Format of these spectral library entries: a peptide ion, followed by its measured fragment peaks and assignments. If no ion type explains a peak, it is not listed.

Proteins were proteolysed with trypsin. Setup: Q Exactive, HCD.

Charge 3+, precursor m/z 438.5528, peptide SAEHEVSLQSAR
101.071:0.44 (Imm-Q)
102.055:0.20 (Imm-E)
110.071:0.63 (Imm-H)
131.081:0.48 (a2)
158.092:0.25 (y1-NH3)
159.076:0.20 (b2)
175.119:0.72 (y1)
222.121:0.14 (y4-H2O++)
229.128:0.12 (y2-NH3)
246.155:0.17 (y2)
249.098:0.19 (EH-H2O internal)
267.108:0.34 (EH internal)
333.188:0.89 (y3)
396.151:0.18 (EHE internal)
397.184:0.11 (a4)
425.177:0.30 (b4)
443.234:0.27 (y4-H2O)
444.219:0.47 (y4-NH3)
461.245:1.00 (y4)
554.221:0.55 (b5)
574.326:0.16 (y5)
643.353:0.12 (y6-H2O)
644.333:0.13 (y6-NH3)
653.288:0.23 (b6)
661.364:0.13 (y6)
722.307:0.46 (b7-H2O)
740.320:0.35 (b7)
Chance of being right: 99%

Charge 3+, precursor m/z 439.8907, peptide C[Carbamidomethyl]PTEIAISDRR
102.055:0.20 (Imm-E)
133.043:0.59 (a1)
166.114:0.45 (y2++)
175.119:1.00 (y1)
331.221:0.41 (y2)
359.204:0.37 (y6++)
415.746:0.52 (y7++)
433.882:0.23 (p-H2O+++)
480.266:0.31 (y8++)
516.251:0.20 (y4-NH3)
530.791:0.67 (y9++)
579.316:0.29 (y10++)
Chance of being right: 99%

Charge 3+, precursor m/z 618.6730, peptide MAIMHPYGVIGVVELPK
129.102:0.47 (y1-H2O)
130.086:0.14 (y1-NH3)
136.076:0.58 (Imm-Y)
147.113:0.27 (y1)
175.090:0.29 (a2)
203.085:0.12 (b2)
226.154:0.21 (y2-H2O)
229.119:0.09 (VE internal)
244.166:1.00 (y2)
245.132:0.11 (IM internal)
269.106:0.10 (MH internal)
316.168:0.08 (b3)
357.249:0.17 (y3)
382.192:0.10 (IMH internal)
385.207:0.17 (GVVE internal)
417.214:0.10 (PYGV internal)
584.272:0.16 (b5)
585.361:0.12 (y5)
741.446:0.17 (y7)
901.410:0.19 (b8)
1000.479:0.11 (b9)
Chance of being right: 99%

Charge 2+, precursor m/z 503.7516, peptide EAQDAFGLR
84.045:0.38 (Imm-E-H2O)
86.097:1.00 (Imm-L/I)
101.071:0.68 (Imm-Q)
102.055:0.17 (a1)
120.081:0.81 (Imm-F)
143.118:0.15 (GL-CO internal)
158.093:0.14 (y1-NH3)
171.113:0.10 (GL internal)
173.092:0.23 (a2)
175.119:0.54 (y1)
183.076:0.31 (b2-H2O)
200.103:0.12 (AQ internal)
311.135:0.19 (b3-H2O)
345.225:0.48 (y3)
394.706:0.15 (y7-H2O++)
426.162:0.14 (b4-H2O)
492.292:0.38 (y4)
563.330:0.39 (y5)
678.356:0.43 (y6)
789.384:0.11 (y7-NH3)
806.411:0.13 (y7)
Chance of being right: 99%

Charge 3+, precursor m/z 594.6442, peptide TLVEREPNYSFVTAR
136.076:0.31 (Imm-Y)
175.119:0.31 (y1)
185.165:0.20 (LV-CO internal)
187.144:1.00 (a2)
213.160:0.09 (LV internal)
215.139:0.21 (b2)
219.149:0.11 (FV-CO internal)
247.143:0.12 (FV internal)
446.271:0.17 (y4)
670.341:0.12 (y11++)
680.372:0.17 (y6)
734.859:0.13 (y12++)
784.396:0.74 (y13++)
843.436:0.11 (y7)
939.485:0.12 (b8)
1054.530:0.19 (y9)
Chance of being right: 99%